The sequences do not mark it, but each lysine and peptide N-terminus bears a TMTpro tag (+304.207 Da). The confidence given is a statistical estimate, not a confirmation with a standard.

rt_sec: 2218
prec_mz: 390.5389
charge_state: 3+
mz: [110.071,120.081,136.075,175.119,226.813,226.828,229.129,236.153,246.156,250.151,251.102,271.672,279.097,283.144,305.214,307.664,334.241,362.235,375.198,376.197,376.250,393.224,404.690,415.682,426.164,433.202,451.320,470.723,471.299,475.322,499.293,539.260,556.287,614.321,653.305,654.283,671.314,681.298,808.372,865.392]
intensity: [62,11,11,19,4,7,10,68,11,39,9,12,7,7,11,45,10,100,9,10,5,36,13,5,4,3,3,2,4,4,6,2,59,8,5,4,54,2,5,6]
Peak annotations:
y1 +R 175.119
y2 +A 246.156
y3 +F 393.224
y4 +Y 556.287
y5 +D 671.314
y6 +H 808.372
y6²⁺ 404.690
b1 +G 362.235
b2 +H 499.293
b2²⁺ 250.151
b3 +D 614.321
b3²⁺ 307.664
y2-NH3 229.129
y3-NH3 376.197
y4-NH3 539.260
y5-H2O 653.305
y5-NH3 654.283
a1 334.241
a2 471.299
internal DY-CO 251.102
internal DY 279.097
internal DYF 426.164
imm. H 110.071
imm. F 120.081
imm. Y 136.075
whole tag 305.214
Possible peptides:
- GHDYFAR - 0.99
Chemical formula: C47[13C]7H77N13[15N]2O14
Error: -0.1 ppm
Intensity explained: 80%
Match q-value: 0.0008
Protein: ATP synthase gamma chain (atpG, Q6MGM6)
Protein positions: 122-128
Organism: Bdellovibrio bacteriovorus
Precursor neutral mass: 1168.595 Da

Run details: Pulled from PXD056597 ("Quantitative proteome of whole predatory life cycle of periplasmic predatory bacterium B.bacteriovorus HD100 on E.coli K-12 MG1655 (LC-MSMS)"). Taxon: Bdellovibrio bacteriovorus HD100. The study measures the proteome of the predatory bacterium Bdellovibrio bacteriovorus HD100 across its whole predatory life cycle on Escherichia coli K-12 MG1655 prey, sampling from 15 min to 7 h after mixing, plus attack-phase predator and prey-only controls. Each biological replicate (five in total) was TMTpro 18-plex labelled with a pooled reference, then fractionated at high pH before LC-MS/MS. The sample: strain: HD100 and K-12 MG1655; material: cell pellet; genotype: wild type; medium: Ca/HEPES buffer. The digest was prepared with trypsin. The experiment used Orbitrap Fusion Lumos as its mass spectrometer.